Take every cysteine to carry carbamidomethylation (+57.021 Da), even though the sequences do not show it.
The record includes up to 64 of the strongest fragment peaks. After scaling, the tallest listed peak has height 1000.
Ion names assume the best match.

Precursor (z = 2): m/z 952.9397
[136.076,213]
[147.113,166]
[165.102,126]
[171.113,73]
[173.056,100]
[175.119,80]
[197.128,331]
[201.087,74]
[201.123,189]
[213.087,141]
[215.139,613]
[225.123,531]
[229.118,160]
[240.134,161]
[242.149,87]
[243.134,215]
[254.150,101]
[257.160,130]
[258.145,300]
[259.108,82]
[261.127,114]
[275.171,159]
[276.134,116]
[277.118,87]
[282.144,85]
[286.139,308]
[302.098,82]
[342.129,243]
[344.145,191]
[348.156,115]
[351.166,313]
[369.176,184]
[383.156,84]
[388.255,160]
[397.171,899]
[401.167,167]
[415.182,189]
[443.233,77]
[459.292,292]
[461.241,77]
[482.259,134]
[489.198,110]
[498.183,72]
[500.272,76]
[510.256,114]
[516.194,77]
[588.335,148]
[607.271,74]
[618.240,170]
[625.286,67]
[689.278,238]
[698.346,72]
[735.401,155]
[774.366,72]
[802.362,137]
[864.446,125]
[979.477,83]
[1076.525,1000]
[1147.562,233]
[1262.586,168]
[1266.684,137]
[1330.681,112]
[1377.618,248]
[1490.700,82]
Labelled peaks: y1 (147.113); int(LG) (171.113); int(GD) (173.056); int(EA) (201.087); int(DL-CO) (201.123); int(PD) (213.087); a2 (215.139); b2-H2O (225.123); int(DL) (229.118); int(LQ) (242.149); b2 (243.134); y2-H2O (257.160); y2-NH3 (258.145); int(EF-H2O) (259.108); y2 (275.171); int(EF) (277.118); b3-H2O (282.144); int(LGD) (286.139); int(DDA) (302.098); int(PDE) (342.129); int(DLD) (344.145); int(FEA) (348.156); y3 (388.255); b4-H2O (397.171); int(GDLD) (401.167); b4 (415.182); y4 (459.292); int(FEAL) (461.241); int(PDEF) (489.198); b5-H2O (510.256); y5 (588.335); int(PDEFE) (618.240); b6-H2O (625.286); int(PDEFEA) (689.278); y6 (735.401); y7 (864.446); y8 (979.477); y9 (1076.525); y10 (1147.562); y11 (1262.586); y12 (1377.618); y13 (1490.700)
Plausible peptides:
- ELGDLDDAPDEFEALQK (99%)
Modifications: none
Chemical formula: C82H125N19O33
Monoisotopic mass: 1903.8687 Da
Mass error: -2.0 ppm
Share of listed intensity explained: 76%
Bonds covered: 14 of 16
From protein: Lon protease (lon, B6EHK6)
Residues: 239-255
Taxon: Aliivibrio salmonicida
Observed mass: 1903.865 Da

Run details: Source species: Aliivibrio salmonicida LFI1238. Sample details: strain: LFI1238; medium: minimal medium with 1% beta-chitin as sole carbon source; time: mid-exponential phase. Digestion was done with trypsin. Acquisition details: instrument Q Exactive, fragmentation HCD.